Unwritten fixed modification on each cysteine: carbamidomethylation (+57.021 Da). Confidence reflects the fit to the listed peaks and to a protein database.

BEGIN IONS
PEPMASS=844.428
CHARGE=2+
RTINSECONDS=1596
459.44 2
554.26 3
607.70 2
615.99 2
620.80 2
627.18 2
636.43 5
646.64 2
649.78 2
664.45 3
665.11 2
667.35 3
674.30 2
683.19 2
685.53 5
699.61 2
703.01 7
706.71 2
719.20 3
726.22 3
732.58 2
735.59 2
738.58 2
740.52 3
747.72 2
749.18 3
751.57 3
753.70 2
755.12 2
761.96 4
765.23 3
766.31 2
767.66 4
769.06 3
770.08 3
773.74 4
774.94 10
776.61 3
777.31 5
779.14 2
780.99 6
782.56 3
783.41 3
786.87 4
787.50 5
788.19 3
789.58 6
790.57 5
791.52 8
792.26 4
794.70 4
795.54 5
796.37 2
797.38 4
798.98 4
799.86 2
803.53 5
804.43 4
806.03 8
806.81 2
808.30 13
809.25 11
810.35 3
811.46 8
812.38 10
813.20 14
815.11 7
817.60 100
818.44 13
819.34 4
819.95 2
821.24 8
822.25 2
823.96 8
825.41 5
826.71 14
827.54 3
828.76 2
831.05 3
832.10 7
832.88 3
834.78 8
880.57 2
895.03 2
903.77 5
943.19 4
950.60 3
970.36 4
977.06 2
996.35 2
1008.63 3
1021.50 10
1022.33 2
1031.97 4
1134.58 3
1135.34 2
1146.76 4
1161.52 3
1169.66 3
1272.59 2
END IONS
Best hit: DVAMHIAAANPTYVSK
Reliability: 90%
Modifications: none; Molecular formula: C74H118N20O23S; Calculated mass: 1686.8399 Da; Cleavages seen: 3 of 15; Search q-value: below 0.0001; Protein's organism: Eubacterium limosum; Order not shown by the fragments: D1-H5, N10-K16
Assigned peaks: 554.26 = b5, 667.35 = b6, 808.30 = y7, 1021.50 = y10, 1022.33 = y10 isotope, 1134.58 = y11

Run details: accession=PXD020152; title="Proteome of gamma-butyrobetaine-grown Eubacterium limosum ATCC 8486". The sample originates from Eubacterium limosum. Recorded for this sample: strain: ATCC 8486; genome: CP019962.1; material: cells; treatment: gamma-butyrobetaine as growth substrate; dose: 50 mM; medium: defined anaerobic low salt medium. Protease used: trypsin. Data acquired on Orbitrap Fusion. Fragment masses are of low resolution, good to about 0.5 m/z.